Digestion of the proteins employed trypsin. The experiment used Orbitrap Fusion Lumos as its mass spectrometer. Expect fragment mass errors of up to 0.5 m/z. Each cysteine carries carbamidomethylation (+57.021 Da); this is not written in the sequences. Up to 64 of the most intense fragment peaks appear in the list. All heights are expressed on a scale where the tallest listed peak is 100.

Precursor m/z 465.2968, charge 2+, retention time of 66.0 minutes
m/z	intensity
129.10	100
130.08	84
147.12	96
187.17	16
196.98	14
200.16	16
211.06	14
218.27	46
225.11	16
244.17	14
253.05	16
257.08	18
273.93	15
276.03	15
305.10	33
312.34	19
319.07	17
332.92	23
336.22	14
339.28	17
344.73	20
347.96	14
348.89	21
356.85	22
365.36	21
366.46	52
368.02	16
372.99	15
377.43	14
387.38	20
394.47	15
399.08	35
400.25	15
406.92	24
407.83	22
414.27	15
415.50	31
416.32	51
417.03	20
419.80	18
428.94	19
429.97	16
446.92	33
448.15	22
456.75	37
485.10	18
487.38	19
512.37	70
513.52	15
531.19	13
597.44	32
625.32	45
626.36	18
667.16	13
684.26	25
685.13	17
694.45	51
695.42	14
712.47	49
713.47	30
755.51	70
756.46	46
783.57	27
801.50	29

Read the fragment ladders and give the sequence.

Precursor at m/z 465.2968 and 2+, hence neutral mass 928.579 Da.

y ladder, read from the C-terminal end, beginning with water plus a proton (19.018):
y1 147.12: +128.10 = K/Q
y2 218.27: +71.15 = A
y3 305.10: +86.83 = S
y5 531.19: +226.09 = a gap consistent with E + P, or L/I + L/I
What is left from the last y ion to MH+: 398.40 = a stretch that the mass alone does not identify

We read the b series from the N-terminus, starting from a proton (1.007):
b(n) 399.08: +398.07 = a stretch that the mass alone does not identify
b(n) 512.37: +113.29 = L/I
b(n) 625.32: +112.95 = L/I
b(n) 712.47: +87.15 = S
b(n) 783.57: +71.10 = A
MH+ minus water minus the last b ion: 128.01 = K/Q

Partial sequence: <398.07>LLSA(K/Q). I and L are not distinguished.

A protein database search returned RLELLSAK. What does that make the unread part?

The gap of 398.07 is RLE, calculated 398.228.
The whole peptide comes to 928.571 Da, against 928.579 measured.

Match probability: 99%
Annotated peaks: 129.10 = a1; 147.12 = y1; 200.16 = y2-H2O; 218.27 = y2; 253.05 = b2-NH3; 305.10 = y3; 387.38 = y7^2; 399.08 = b3; 512.37 = b4; 513.52 = b4 13C; 531.19 = y5; 625.32 = b5; 626.36 = b5 13C; 694.45 = b6-H2O; 712.47 = b6; 713.47 = b6 13C; 783.57 = b7